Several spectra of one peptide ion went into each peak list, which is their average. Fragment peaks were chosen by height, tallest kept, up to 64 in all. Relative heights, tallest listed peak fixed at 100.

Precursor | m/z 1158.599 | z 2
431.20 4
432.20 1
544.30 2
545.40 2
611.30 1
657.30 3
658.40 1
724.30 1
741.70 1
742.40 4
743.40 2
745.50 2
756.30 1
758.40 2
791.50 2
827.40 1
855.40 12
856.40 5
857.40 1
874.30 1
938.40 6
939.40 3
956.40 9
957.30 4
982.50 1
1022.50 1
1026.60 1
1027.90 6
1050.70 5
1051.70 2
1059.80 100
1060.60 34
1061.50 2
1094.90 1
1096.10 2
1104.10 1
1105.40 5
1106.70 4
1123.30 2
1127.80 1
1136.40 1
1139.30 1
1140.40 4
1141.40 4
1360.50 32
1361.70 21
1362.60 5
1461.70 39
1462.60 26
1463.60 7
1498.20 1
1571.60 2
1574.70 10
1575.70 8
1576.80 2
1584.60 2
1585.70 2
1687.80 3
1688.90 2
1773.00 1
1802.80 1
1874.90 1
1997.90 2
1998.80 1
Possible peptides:
1. VVPM(+15.99)ADIITPNQFEAELLSGR (very strong, 99%)
PTMs: oxidation on M4 | Chemical formula: C102H166N26O33S | Monoisotopic mass: 2315.1831 Da | Cleavages seen: 7 of 20 | Protein: Pyridoxal kinase (Pdxk, O35331) | Position in protein: 140-160 | Protein's organism: Rattus norvegicus | Order taken from the database: P3-D6, P10-E14, A15-L18, S19-R21
Labelled peaks: 657.30 y6-NH3 | 658.40 y6-NH3 isotope | 724.30 b7-H2O | 742.40 b7 | 743.40 b7 isotope | 745.50 y7 | 855.40 b8 | 938.40 b9-H2O | 956.40 b9 | 957.30 b9 isotope | 1059.80 y19²⁺ | 1360.50 y12 | 1361.70 y12 isotope | 1461.70 y13 | 1462.60 y13 isotope | 1574.70 y14 | 1575.70 y14 isotope | 1687.80 y15 | 1688.90 y15 isotope | 1997.90 b18 | 1998.80 b18 isotope

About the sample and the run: Organism: Rattus norvegicus. Fragmentation by CID. Fragment tolerance: 0.5 m/z.